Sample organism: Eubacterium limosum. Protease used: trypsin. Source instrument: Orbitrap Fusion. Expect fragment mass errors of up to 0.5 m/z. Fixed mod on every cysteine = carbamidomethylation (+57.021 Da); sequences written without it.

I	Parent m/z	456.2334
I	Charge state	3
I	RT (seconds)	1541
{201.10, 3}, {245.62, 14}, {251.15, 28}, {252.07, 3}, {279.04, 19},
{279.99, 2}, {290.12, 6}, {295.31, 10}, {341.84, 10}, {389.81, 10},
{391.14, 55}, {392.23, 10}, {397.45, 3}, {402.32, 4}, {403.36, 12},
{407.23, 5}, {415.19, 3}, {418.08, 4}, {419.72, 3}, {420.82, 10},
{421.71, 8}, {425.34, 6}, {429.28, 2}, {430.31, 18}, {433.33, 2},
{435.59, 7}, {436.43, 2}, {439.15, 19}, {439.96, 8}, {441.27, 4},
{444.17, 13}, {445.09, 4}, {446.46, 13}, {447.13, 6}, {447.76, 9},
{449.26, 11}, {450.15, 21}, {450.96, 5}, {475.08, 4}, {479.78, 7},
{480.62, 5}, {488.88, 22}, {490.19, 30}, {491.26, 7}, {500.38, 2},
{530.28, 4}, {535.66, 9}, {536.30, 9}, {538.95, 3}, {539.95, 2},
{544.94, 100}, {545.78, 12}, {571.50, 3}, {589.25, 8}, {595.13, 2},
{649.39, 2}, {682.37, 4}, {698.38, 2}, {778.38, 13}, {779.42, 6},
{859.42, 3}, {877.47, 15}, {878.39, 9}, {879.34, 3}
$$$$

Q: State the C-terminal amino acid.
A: R = arginine.

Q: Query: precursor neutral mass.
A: 1365.678 Da, the result of (m/z minus 1.00728) times 3.

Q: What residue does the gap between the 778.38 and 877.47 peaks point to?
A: The residue mass of valine (V) is 99.07, which matches the gap of 99.09.

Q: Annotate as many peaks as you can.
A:
- y(2)+, 290.12
- y(3)+, 391.14
- y(4)+, 490.19
- y(4)++, 245.62
- y(5)+, 589.25
- y(5)++, 295.31
- y(9)++, 544.94
- b(2)+, 279.04
- b(5)+, 649.39
- b(6)+, 778.38
- b(6)++, 389.81
- b(7)+, 877.47
- b(7)++, 439.15
- b(8)++, 488.88
- b(7)-H2O+, 859.42
- b(7)-H2O++, 430.31
- a(2)+, 251.15
- y(3)+ isotope, 392.23
- y(4)+ isotope, 491.26
- b(6)+ isotope, 779.42
- b(7)+ isotope, 878.39

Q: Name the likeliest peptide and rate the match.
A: DYEKLEVVTDR
Reliability: almost certain
Not ruled out: none

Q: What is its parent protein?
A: Bifunctional purine biosynthesis protein PurH (purH, A0AAC9W3A8), residues 380 to 390; the same sequence is also encoded elsewhere (other genes: 1).

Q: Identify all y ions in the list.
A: y2, y3, y4, y5 and y9.

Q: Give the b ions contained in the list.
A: b2, b5, b6, b7 and b8.

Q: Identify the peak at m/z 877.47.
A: You are looking at b(7)+ at m/z 877.47, which corresponds to the first 7 residues (DYEKLEV), charge 1+.